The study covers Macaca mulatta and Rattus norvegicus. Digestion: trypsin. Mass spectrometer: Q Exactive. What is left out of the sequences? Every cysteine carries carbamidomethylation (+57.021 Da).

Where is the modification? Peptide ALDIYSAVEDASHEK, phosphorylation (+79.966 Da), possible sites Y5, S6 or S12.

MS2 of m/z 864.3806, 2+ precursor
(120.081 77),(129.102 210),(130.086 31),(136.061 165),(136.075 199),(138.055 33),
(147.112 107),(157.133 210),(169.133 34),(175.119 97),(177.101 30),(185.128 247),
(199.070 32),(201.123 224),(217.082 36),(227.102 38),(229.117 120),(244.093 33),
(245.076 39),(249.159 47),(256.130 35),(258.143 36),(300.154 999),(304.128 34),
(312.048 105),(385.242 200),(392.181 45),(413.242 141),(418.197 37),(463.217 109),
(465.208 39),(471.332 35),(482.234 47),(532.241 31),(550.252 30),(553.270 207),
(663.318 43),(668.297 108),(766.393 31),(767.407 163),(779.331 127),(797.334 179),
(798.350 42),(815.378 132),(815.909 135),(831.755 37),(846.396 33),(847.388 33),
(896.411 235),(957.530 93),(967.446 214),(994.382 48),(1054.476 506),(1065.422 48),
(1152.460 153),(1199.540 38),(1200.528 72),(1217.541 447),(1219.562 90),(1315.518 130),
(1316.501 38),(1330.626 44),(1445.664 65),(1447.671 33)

Position of the modification: S12. Written out: ALDIYSAVEDAS(+79.97)HEK. It is S12, and not S6, that fits y8 at 994.382 and y9 at 1065.422. The observation of y8 at 994.382, y9 at 1065.422 and y10 at 1152.460 is consistent with S12 and inconsistent with Y5.

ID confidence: 99%
Annotation:
  147.112 y1 +K
  994.382 y8
  1065.422 y9 +A
  1152.460 y10 +S
  1315.518 y11 +Y
  185.128 b2 +AL
  300.154 b3 +D
  413.242 b4 +I
  129.102 y1-H2O
  130.086 y1-NH3
  258.143 y2-H2O
  482.234 y4-H3PO4
  553.270 y5-H3PO4
  668.297 y6-H3PO4
  797.334 y7-H3PO4
  896.411 y8-H3PO4
  967.446 y9-H3PO4
  1054.476 y10-H3PO4
  1217.541 y11-H3PO4
  1330.626 y12-H3PO4
  157.133 a2
  385.242 a4
  201.123 internal LD-CO
  217.082 internal ED-CO
  229.117 internal LD
  245.076 internal ED
  392.181 internal DIY
  136.075 imm(Y)